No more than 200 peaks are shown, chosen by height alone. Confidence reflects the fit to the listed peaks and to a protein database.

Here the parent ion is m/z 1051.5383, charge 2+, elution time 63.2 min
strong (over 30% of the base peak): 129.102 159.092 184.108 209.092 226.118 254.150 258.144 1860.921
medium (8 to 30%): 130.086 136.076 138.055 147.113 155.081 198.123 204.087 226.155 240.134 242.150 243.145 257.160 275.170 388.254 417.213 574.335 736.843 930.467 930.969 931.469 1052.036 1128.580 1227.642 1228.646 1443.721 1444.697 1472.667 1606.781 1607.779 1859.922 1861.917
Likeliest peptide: no reliable match
Observed mass: 2101.062 Da

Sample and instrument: Sample: Mus musculus. Peptides were generated by digestion with trypsin. Note that the instrument was Q Exactive.